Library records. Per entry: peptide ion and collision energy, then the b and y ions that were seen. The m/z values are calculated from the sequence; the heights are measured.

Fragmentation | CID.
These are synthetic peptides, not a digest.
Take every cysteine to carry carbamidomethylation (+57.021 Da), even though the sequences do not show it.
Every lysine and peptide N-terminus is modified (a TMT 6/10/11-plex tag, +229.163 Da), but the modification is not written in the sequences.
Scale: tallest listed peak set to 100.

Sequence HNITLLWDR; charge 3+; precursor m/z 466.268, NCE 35
1. 297.682  100 b3++
2. 589.309  83 y4+
3. 476.225  81 y3+
4. 803.441  81 y6+
5. 348.206  76 b4++
6. 404.748  55 b5++
7. 702.393  55 y5+
8. 241.140  38 b2++
9. 481.272  30 b2+
10. 367.229  22 b1+
11. 594.356  22 b3+
12. 402.224  12 y6++
13. 695.404  12 b4+
14. 808.488  11 b5+
15. 295.158  10 y4++
16. 611.843  9 b8++
17. 175.119  8 y1+
18. 290.146  8 y2+
19. 351.700  7 y5++
20. 554.329  3 b7++
21. 184.118  2 b1++
22. 458.766  2 y7++
23. 921.572  2 b6+
24. 515.788  1 y8++

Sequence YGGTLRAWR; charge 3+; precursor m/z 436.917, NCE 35
1. 567.817  100 b8++
2. 401.738  97 y6++
3. 608.324  97 b4+
4. 432.235  60 y3+
5. 507.276  57 b3+
6. 474.777  54 b7++
7. 175.119  43 y1+
8. 361.198  43 y2+
9. 393.234  40 b1+
10. 351.214  26 y5++
11. 458.759  26 y8++
12. 450.255  14 b2+
13. 721.408  14 b5+
14. 439.258  11 b6++
15. 216.621  3 y3++
16. 294.672  3 y4++

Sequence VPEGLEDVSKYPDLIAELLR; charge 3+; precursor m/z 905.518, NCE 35
1. 1193.657  100 y19++
2. 873.522  20 y13++
3. 827.535  19 y7+
4. 969.509  14 b7+
5. 1039.615  13 y9+
6. 329.239  11 b1+
7. 1080.609  11 y17++
8. 838.469  9 b11++
9. 944.509  9 b13++
10. 1157.633  8 b17++
11. 823.988  7 y12++
12. 756.937  5 b10++
13. 931.035  5 y14++
14. 1202.678  5 y10+
15. 301.187  4 y5++
16. 1214.175  4 b18++
17. 1559.936  4 y11+
18. 555.334  3 b3+
19. 725.440  3 b5+
20. 780.472  3 y11++
21. 854.482  3 b6+
22. 1270.717  3 b19++
23. 401.287  2 y3+
24. 601.367  2 y5+
25. 995.557  2 y15++
26. 1001.051  2 b14++
27. 1057.593  2 b15++
28. 1145.131  2 y18++
29. 714.451  1 y6+
30. 1068.578  1 b8+
31. 1093.111  1 b16++
32. 1646.968  1 y12+

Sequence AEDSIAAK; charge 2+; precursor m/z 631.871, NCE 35
1. 545.277  100 b3+
2. 718.466  84 y5+
3. 376.276  30 y1+
4. 518.350  29 y3+
5. 447.313  25 y2+
6. 816.430  21 b6+
7. 833.493  18 y6+
8. 430.250  17 b2+
9. 745.393  16 b5+
10. 887.467  14 b7+
11. 962.536  14 y7+
12. 301.207  9 b1+
13. 481.771  3 y7++
14. 359.737  2 y5++

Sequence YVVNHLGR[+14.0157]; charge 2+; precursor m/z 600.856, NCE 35
1. 421.740  100 b5++
2. 705.413  75 b4+
3. 808.479  49 y7+
4. 393.234  36 b1+
5. 591.370  36 b3+
6. 709.410  35 y6+
7. 478.282  32 b6++
8. 492.302  30 b2+
9. 842.472  30 b5+
10. 506.793  28 b7++
11. 1012.578  22 b7+
12. 610.342  12 y5+
13. 189.135  10 y1+
14. 496.299  10 y4+
15. 955.556  10 b6+
16. 359.240  5 y3+
17. 246.156  3 y2+
18. 404.743  2 y7++

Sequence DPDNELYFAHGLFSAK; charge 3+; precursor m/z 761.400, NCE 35
1. 744.852  100 b11++
2. 851.519  95 y6+
3. 681.413  84 y4+
4. 801.393  84 b12++
5. 716.341  61 b10++
6. 534.345  57 y3+
7. 376.276  39 y1+
8. 494.793  38 y7++
9. 913.446  37 b6+
10. 1294.615  36 b9+
11. 969.502  30 y15++
12. 794.497  29 y5+
13. 447.313  28 y2+
14. 988.578  28 y7+
15. 1076.510  25 b7+
16. 800.362  24 b5+
17. 557.277  22 b3+
18. 863.462  22 y13++
19. 345.197  20 b1+
20. 530.311  20 y8++
21. 741.919  14 y11++
22. 1059.615  11 y8+
23. 1223.578  11 b8+
24. 685.377  9 y10++
25. 603.845  8 y9++
26. 918.444  8 b14++
27. 671.320  7 b4+
28. 874.928  5 b13++
29. 953.962  5 b15++
30. 1369.747  5 y10+
31. 1206.683  4 y9+
32. 806.440  3 y12++
33. 442.250  1 b2+
34. 1482.831  1 y11+

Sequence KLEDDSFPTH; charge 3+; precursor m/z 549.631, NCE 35
1. 746.408  100 b9++
2. 647.358  64 b7++
3. 530.308  40 b5++
4. 530.733  23 y9++
5. 472.794  16 b4++
6. 573.824  16 b6++
7. 695.885  16 b8++
8. 354.177  10 y3+
9. 588.278  7 y5+
10. 415.281  5 b3++
11. 156.077  4 y1+
12. 703.305  3 y6+
13. 257.124  2 y2+
14. 501.246  2 y4+
15. 1293.709  2 b7+

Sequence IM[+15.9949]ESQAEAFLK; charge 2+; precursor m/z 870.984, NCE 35
1. 707.465  100 y4+
2. 376.276  78 y1+
3. 1122.636  68 y8+
4. 1034.503  56 b7+
5. 489.360  51 y2+
6. 636.428  51 y3+
7. 1252.608  46 b9+
8. 1365.692  46 b10+
9. 907.545  44 y6+
10. 1035.604  38 y7+
11. 836.508  35 y5+
12. 343.254  33 b1+
13. 1105.540  30 b8+
14. 834.423  26 b5+
15. 1398.714  26 y10+
16. 619.332  25 b3+
17. 1251.678  24 y9+
18. 905.460  19 b6+
19. 490.290  17 b2+
20. 706.364  16 b4+
21. 699.860  2 y10++

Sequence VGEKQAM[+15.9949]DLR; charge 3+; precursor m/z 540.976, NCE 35
1. 667.363  100 b8++
2. 288.203  40 y2+
3. 175.119  1 y1+
4. 515.303  1 b3+
5. 723.905  1 b9++

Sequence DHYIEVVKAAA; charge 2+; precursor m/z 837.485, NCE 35
1. 792.961  100 b10++
2. 757.443  80 b9++
3. 721.924  73 b8++
4. 758.403  33 b4+
5. 1029.651  27 y8+
6. 645.319  25 b3+
7. 916.567  25 y7+
8. 887.446  23 b5+
9. 1329.773  22 y10+
10. 345.197  21 b1+
11. 589.387  20 y4+
12. 787.524  19 y6+
13. 986.514  17 b6+
14. 1192.714  16 y9+
15. 688.456  15 y5+
16. 1085.583  15 b7+
17. 482.256  13 b2+
18. 665.390  5 y10++
19. 444.227  1 b5++
20. 458.787  1 y7++
21. 543.295  1 b7++

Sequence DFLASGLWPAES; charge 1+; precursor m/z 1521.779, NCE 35
1. 933.524  100 b7+
2. 1119.604  99 b8+
3. 820.440  41 b6+
4. 1416.736  24 b11+
5. 676.387  19 b4+
6. 605.350  15 b3+
7. 763.419  15 b5+
8. 1287.693  8 b10+
9. 492.266  7 b2+
10. 1216.656  3 b9+

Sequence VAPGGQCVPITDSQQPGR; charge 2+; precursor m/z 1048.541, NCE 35
1. 1098.554  100 y10+
2. 672.342  94 y6+
3. 1696.807  60 y16+
4. 998.529  53 b8+
5. 1424.740  53 b12+
6. 1767.890  30 b15+
7. 400.276  28 b2+
8. 329.239  21 b1+
9. 899.461  19 b7+
10. 888.417  18 y8+
11. 848.907  17 y16++
12. 884.426  17 y17++
13. 1197.622  11 y11+
14. 1208.666  10 b10+
15. 1357.653  10 y12+
16. 739.430  9 b6+
17. 787.369  6 y7+
18. 1599.754  5 y15+
19. 554.350  4 b4+
20. 599.315  4 y11++
21. 1309.714  4 b11+
22. 1542.733  4 y14+
23. 611.371  3 b5+
24. 1001.501  3 y9+
25. 457.252  2 y4+
26. 497.328  2 b3+
27. 1485.711  2 y13+
28. 1639.831  2 b14+
29. 1921.964  2 b17+
30. 585.310  1 y5+

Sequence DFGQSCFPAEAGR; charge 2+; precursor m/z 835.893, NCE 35
1. 1071.477  100 b7+
2. 1326.590  83 y12+
3. 600.310  63 y6+
4. 345.197  61 b1+
5. 994.441  59 y9+
6. 1179.521  54 y11+
7. 677.346  52 b4+
8. 924.408  49 b6+
9. 1368.609  49 b10+
10. 747.378  36 y7+
11. 907.409  35 y8+
12. 303.178  31 y3+
13. 764.378  24 b5+
14. 549.287  23 b3+
15. 492.266  21 b2+
16. 1239.567  17 b9+
17. 1496.668  17 b12+
18. 1122.500  11 y10+
19. 1439.646  8 b11+
20. 503.257  6 y5+
21. 432.220  5 y4+
22. 663.798  4 y12++
23. 1168.529  3 b8+
24. 374.193  2 y7++